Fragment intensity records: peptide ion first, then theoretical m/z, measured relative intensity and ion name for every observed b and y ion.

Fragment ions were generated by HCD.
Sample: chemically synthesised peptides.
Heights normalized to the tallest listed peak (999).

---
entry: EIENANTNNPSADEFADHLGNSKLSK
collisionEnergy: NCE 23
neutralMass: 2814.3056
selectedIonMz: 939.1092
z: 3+
mz_values: [243.134, 347.229, 372.177, 557.257, 676.399, 723.373, 733.420, 772.347, 780.886, 908.447, 965.469, 983.563, 1000.433, 1022.490, 1073.014, 1130.035, 1165.554, 1171.002, 1222.575, 1287.097]
intensity_values: [222, 134, 131, 257, 101, 111, 157, 149, 138, 999, 424, 104, 115, 449, 535, 836, 298, 103, 567, 307]
ann: ["b2", "y3", "b3", "b5", "y6", "y13(2+)", "y7", "b7", "y14(2+)", "y17(2+)", "y18(2+)", "y9", "b9", "y19(2+)", "y20(2+)", "y21(2+)", "y22(2+)", "b22(2+)", "y23(2+)", "y24(2+)"]

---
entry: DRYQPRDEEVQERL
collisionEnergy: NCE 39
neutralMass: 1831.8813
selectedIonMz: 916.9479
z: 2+
mz_values: [132.102, 272.135, 288.203, 417.246, 435.199, 466.223, 530.744, 545.304, 563.257, 595.265, 635.823, 644.373, 708.829, 781.384, 816.411, 851.401, 859.434, 902.458, 931.438, 1017.485]
intensity_values: [51, 448, 819, 164, 213, 218, 76, 137, 539, 126, 97, 466, 105, 220, 384, 958, 775, 999, 138, 391]
ann: ["y1", "b2", "y2", "y3", "b3", "b7(2+)", "b8(2+)", "y4", "b4", "b9(2+)", "y10(2+)", "y5", "b11(2+)", "y12(2+)", "b6", "b13(2+)", "y13(2+)", "y7", "b7", "y8"]

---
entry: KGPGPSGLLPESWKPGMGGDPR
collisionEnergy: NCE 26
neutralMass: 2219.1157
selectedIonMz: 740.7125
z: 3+
mz_values: [175.119, 272.172, 393.682, 457.729, 653.843, 694.388, 707.333, 717.891, 766.417, 786.356, 807.472, 860.448, 888.959, 914.451, 940.970, 974.983, 1033.568, 1046.518, 1120.600, 1306.679, 1434.774]
intensity_values: [14, 787, 12, 9, 6, 10, 16, 13, 7, 160, 64, 6, 7, 10, 6, 999, 26, 9, 33, 62, 66]
ann: ["y1", "y2", "y8(2+)", "y9(2+)", "b13(2+)", "b8", "y13(2+)", "b14(2+)", "b15(2+)", "y8", "b9", "b17(2+)", "b18(2+)", "y9", "y18(2+)", "b20(2+)", "b11", "y21(2+)", "b12", "b13", "b14"]

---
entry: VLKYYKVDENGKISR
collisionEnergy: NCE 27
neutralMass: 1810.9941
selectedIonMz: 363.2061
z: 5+
mz_values: [175.119, 188.121, 213.160, 252.169, 262.151, 280.679, 337.195, 337.701, 375.235, 380.210, 382.547, 398.242, 402.222, 436.902, 437.231, 459.736, 491.256, 503.330, 504.318, 509.270, 533.954, 560.352, 573.317, 654.849, 655.343, 667.381, 674.394, 736.381, 803.437, 918.464, 1017.532]
intensity_values: [167, 78, 48, 73, 665, 805, 16, 96, 999, 21, 59, 32, 91, 90, 210, 249, 541, 65, 37, 267, 391, 264, 286, 123, 260, 17, 45, 88, 23, 56, 37]
ann: ["y1", "y3(2+)", "b2", "y4(2+)", "y2", "y5(2+)", "b8(3+)", "y6(2+)", "y3", "b9(3+)", "y10(3+)", "b6(2+)", "y7(2+)", "y11(3+)", "b11(3+)", "y8(2+)", "y12(3+)", "y4", "b4", "y9(2+)", "y13(3+)", "y5", "y10(2+)", "y11(2+)", "b11(2+)", "b5", "y6", "y12(2+)", "y7", "y8", "y9"]

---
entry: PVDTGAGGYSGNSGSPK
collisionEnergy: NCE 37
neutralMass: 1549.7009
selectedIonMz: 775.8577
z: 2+
mz_values: [147.113, 197.128, 244.166, 312.155, 331.198, 388.219, 413.203, 470.225, 475.251, 541.262, 589.294, 598.283, 646.315, 655.305, 733.348, 818.368, 896.411, 905.400, 953.432, 962.421, 1010.454, 1081.491, 1138.512, 1239.560, 1354.587, 1453.655]
intensity_values: [114, 545, 744, 999, 186, 149, 121, 92, 250, 44, 106, 15, 221, 22, 346, 14, 109, 14, 153, 11, 449, 137, 245, 152, 234, 45]
ann: ["y1", "b2", "y2", "b3", "y3", "y4", "b4", "b5", "y5", "b6", "y6", "b7", "y7", "b8", "y8", "b9", "y9", "b10", "y10", "b11", "y11", "y12", "y13", "y14", "y15", "y16"]

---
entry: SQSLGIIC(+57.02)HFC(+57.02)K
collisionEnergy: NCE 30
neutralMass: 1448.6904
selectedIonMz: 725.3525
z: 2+
mz_values: [147.113, 216.098, 303.130, 307.143, 416.214, 432.696, 454.212, 473.235, 517.749, 574.291, 586.320, 591.271, 617.807, 681.836, 751.301, 864.385, 977.470, 1034.491, 1143.562, 1147.575, 1234.607, 1303.592]
intensity_values: [116, 740, 396, 164, 19, 19, 135, 76, 74, 103, 64, 181, 262, 16, 436, 602, 182, 999, 47, 310, 631, 25]
ann: ["y1", "b2", "b3", "y2", "b4", "y6(2+)", "y3", "b5", "y8(2+)", "y9(2+)", "b6", "y4", "y10(2+)", "y11(2+)", "y5", "y6", "y7", "y8", "b10", "y9", "y10", "b11"]